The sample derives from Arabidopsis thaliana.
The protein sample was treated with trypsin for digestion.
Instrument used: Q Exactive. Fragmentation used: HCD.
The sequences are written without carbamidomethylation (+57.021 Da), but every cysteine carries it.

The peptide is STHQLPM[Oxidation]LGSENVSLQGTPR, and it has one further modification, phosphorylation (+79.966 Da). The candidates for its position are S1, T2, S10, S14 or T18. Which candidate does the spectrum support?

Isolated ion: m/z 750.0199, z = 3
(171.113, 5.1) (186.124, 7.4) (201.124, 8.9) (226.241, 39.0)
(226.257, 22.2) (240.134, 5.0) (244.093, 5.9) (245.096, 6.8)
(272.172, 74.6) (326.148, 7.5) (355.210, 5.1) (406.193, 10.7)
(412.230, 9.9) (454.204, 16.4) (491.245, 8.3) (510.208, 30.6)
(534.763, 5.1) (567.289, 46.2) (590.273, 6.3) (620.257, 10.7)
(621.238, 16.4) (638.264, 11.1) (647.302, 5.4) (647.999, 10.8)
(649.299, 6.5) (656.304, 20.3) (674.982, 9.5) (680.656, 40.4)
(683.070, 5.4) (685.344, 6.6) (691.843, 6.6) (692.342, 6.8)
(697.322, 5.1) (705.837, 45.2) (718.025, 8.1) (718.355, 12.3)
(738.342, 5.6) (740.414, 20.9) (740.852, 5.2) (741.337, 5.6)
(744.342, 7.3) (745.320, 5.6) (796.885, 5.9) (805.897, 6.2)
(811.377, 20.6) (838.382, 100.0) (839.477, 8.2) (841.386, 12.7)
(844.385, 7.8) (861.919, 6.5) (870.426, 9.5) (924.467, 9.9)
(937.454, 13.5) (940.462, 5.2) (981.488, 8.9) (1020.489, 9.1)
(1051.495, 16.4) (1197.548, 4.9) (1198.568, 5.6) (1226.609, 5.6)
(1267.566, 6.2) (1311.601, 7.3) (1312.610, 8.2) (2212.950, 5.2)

Supporting ion data: y4 at 510.208, y5 at 638.264 and b15++ at 805.897. Fit: T18, not S14. For y4 at 510.208, b13++ at 705.837 and y7 at 838.382, T18 gives a match and placement on S10 gives none. The observation of b5 at 567.289, b13++ at 705.837 and y7 at 838.382 is consistent with T18 and inconsistent with T2. T18 is the site: STHQLPM[Oxidation]LGSENVSLQGT[Phospho]PR.

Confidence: very high, 99%
Annotated peaks: 171.113 = internal-LG | 201.124 = internal-SL | 244.093 = internal-EN | 245.096 = internal-PM[Oxidation] | 272.172 = y2 | 326.148 = b3 | 355.210 = y3-H3PO4 | 406.193 = b7++ | 412.230 = y4-H3PO4 | 454.204 = b4 | 491.245 = b9++ | 510.208 = y4 | 534.763 = b10++ | 567.289 = b5 | 590.273 = b11-H2O++ | 620.257 = y5-H2O | 621.238 = y5-NH3 | 638.264 = y5 | 647.302 = b12-H2O++ | 656.304 = b12++ | 697.322 = b13-NH3++ | 705.837 = b13++ | 744.342 = prec-NH3+++ | 796.885 = b15-H2O++ | 805.897 = b15++ | 811.377 = b7 | 838.382 = y7 | 839.477 = y8-H3PO4 | 841.386 = y15++ | 924.467 = b8 | 937.454 = y8 | 981.488 = b9 | 1051.495 = y9 | 1197.548 = b11 | 1226.609 = y12-H3PO4 | 1267.566 = y11 | 1311.601 = b12 | 1312.610 = b12 isotope